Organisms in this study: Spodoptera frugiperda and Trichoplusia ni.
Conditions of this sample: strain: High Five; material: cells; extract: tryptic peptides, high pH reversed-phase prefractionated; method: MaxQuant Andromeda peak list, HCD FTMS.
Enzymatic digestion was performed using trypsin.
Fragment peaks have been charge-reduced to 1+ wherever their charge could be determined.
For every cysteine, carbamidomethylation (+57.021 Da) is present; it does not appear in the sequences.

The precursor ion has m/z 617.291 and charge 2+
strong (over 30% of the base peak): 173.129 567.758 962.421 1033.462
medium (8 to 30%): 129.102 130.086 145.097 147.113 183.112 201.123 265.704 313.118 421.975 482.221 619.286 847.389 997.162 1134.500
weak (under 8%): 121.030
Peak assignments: y1+ +K 147.113, y4+ +YGD 482.221, y5+ +H 619.286, y7+ +DL 847.389, y8+ +D 962.421, y9+ +A 1033.462, y10+ +T 1134.500, y10++ 567.758, b2+ +VT 201.123, y1-H2O+ 129.102, y1-NH3+ 130.086, b2-H2O+ 183.112, a2+ 173.129
Candidate: VTADDLHYGDK
Chance of being right: 99%
Runners-up: none found
Mods: none
Chemical formula: C53H80N14O20
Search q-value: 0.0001
Observed mass: 1232.567 Da